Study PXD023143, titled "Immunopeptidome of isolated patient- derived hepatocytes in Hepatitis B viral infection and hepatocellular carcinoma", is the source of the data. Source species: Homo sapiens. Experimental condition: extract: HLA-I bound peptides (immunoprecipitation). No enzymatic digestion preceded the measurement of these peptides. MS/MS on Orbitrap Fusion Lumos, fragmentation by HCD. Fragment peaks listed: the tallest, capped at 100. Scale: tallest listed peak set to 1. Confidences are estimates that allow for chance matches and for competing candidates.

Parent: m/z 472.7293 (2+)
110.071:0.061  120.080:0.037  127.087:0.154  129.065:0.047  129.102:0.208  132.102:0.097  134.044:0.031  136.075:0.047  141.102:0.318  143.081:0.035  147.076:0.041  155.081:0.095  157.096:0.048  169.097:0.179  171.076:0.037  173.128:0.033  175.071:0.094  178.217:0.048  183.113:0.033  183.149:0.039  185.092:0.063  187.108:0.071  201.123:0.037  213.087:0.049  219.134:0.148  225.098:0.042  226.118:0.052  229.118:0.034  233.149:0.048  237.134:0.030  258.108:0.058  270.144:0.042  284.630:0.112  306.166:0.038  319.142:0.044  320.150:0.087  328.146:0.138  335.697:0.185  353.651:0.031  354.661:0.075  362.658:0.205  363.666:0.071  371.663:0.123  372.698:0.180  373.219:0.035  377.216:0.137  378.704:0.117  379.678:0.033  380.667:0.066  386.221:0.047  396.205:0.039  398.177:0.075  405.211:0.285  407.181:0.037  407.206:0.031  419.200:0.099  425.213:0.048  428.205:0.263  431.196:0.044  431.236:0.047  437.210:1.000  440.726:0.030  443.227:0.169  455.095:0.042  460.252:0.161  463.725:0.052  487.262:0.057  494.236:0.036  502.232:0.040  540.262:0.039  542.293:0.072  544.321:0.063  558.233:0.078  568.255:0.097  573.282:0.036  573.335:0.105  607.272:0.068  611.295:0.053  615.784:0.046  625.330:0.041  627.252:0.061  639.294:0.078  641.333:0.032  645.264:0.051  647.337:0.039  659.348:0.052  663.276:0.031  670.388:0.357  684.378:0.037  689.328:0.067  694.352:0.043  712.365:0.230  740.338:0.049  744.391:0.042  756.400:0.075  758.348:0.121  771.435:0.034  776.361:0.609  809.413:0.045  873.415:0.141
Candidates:
- APSM[+15.9949]VHSSL	confident
Calculated mass: 943.4433 Da
Matched intensity: 53%
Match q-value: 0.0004
Taxon: Homo sapiens
Measured neutral mass: 943.444 Da
Order taken from the database: none
Matched peaks: 132.102 -> y1; 219.134 -> y2; 306.166 -> y3; 443.227 -> y4; 542.293 -> y5; 689.328 -> y6; 776.361 -> y7; 873.415 -> y8; 437.210 -> y8²⁺; 169.097 -> b2; 502.232 -> b5; 639.294 -> b6; 320.150 -> b6²⁺; 363.666 -> b7²⁺; 407.181 -> b8²⁺; 201.123 -> y2-H2O; 425.213 -> y4-H2O; 625.330 -> y6-CH4SO; 712.365 -> y7-CH4SO; 758.348 -> y7-H2O; 379.678 -> y7-H2O²⁺; 809.413 -> y8-CH4SO; 405.211 -> y8-CH4SO²⁺; 428.205 -> y8-H2O²⁺; 354.661 -> b7-H2O²⁺; 398.177 -> b8-H2O²⁺; 141.102 -> a2; 611.295 -> a6; 440.726 -> prec-CH4SO²⁺; 463.725 -> prec-H2O²⁺; 147.076 -> SS-CO internal; 157.096 -> PS-CO internal; 175.071 -> SS internal; 185.092 -> PS internal; 225.098 -> HS internal; 237.134 -> VH internal; 431.196 -> PSM[+15.9949]V internal; 568.255 -> PSM[+15.9949]VH internal; 110.071 -> H immonium
Apparently also in the isolation window: STPDLAANR, charge 2, m/z 472.74; its peaks: 431.236 -> y4; 544.321 -> y5; 659.348 -> y6; 756.400 -> y7